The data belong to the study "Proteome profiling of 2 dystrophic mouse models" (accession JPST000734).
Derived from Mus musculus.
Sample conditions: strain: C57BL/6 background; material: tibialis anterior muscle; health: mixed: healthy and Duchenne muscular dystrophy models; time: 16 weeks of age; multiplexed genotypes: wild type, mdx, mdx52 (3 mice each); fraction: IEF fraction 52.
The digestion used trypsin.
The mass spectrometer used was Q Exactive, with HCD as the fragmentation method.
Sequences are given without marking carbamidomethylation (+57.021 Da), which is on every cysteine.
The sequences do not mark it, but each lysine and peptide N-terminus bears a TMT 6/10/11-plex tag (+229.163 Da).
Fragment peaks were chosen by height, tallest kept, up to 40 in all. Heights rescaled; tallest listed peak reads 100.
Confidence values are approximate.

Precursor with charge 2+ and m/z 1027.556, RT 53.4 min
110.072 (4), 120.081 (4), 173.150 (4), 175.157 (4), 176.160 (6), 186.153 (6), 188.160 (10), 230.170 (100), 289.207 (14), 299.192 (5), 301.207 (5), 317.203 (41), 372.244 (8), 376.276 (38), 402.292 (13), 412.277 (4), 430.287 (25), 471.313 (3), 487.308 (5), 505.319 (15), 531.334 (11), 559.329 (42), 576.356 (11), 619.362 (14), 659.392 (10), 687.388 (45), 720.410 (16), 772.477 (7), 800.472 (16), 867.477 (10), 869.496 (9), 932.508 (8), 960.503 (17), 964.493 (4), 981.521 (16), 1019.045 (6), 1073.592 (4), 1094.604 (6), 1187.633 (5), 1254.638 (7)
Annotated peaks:
- y1 +K, 376.28
- y2 +E, 505.32
- y3 +N, 619.36
- y4 +T, 720.41
- y5 +F, 867.48
- y6 +N, 981.52
- y7 +I, 1094.60
- y8 +C, 1254.64
- b1 +S, 317.20
- b2 +L, 430.29
- b3 +E, 559.33
- b4 +Q, 687.39
- b5 +L, 800.47
- b6 +C, 960.50
- b7 +I, 1073.59
- b8 +N, 1187.63
- y2-H2O, 487.31
- y6-NH3, 964.49
- b2-H2O, 412.28
- a1, 289.21
- a2, 402.29
- a3, 531.33
- a4, 659.39
- a5, 772.48
- a6, 932.51
- parent-NH3(2+), 1019.05
- imm F, 120.08
- intact tag, 230.17
Best hit: SLEQLCINFTNEK
Probability correct: 0.99
Modified residues: only the fixed ones; Formula: C84[13C]8H150N20[15N]2O28S; Calculated monoisotopic mass: 2053.0920 Da; Share of listed intensity explained: 87%; Bonds covered: 12 of 12; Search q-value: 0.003; Observed mass: 2053.097 Da; Cleavage: one end was not made by the enzyme; Stretches of unproven order: none